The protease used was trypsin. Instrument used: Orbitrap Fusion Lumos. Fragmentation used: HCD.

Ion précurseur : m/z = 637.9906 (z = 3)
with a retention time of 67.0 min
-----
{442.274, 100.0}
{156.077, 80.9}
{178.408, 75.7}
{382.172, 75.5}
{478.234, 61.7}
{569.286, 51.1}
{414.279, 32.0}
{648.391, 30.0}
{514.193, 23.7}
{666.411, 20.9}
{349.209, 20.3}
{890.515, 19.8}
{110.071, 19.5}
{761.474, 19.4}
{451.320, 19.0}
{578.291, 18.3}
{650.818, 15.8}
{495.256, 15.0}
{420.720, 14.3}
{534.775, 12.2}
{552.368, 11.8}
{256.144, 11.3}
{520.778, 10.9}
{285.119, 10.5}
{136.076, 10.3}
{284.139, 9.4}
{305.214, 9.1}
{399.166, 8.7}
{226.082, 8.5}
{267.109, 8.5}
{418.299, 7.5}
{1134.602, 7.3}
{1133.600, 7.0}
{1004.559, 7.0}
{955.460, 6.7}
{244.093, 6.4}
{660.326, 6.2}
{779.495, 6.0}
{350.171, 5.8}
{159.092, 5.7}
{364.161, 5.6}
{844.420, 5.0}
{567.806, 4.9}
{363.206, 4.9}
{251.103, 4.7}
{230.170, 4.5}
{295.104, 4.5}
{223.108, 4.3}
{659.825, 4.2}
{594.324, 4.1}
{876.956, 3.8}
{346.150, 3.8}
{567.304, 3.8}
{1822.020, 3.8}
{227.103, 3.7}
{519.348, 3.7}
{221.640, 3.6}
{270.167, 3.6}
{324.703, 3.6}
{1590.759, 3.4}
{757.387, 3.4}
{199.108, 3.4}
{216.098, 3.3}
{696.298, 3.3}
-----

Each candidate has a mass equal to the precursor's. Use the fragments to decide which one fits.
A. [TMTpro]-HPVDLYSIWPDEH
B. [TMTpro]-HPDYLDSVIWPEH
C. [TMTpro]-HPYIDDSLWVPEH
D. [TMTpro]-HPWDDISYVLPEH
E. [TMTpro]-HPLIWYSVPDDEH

D, peptide [TMTpro]-HPWDDISYVLPEH.

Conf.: near certain, 99%
Peak labels:
mz,ion
156.077,y1
285.119,y2
382.172,y3
495.256,y4
594.324,y5
757.387,y6
844.420,y7
442.274,b1
221.640,b1(2+)
270.167,b2(2+)
363.206,b3(2+)
420.720,b4(2+)
955.460,b5
478.234,b5(2+)
534.775,b6(2+)
578.291,b7(2+)
659.825,b8(2+)
267.109,y2-H2O
364.161,y3-H2O
569.286,b7-H2O(2+)
650.818,b8-H2O(2+)
414.279,a1
199.108,int(PE-CO)
223.108,int(SY-CO)
227.103,int(PE)
251.103,int(SY)
256.144,int(PW-CO)
284.139,int(PW)
350.171,int(SYV)
399.166,int(PWD)
514.193,int(PWDD)
110.071,immonium H
136.076,immonium Y
159.092,immonium W
305.214,tag ion
660.326,b8(2+) M+1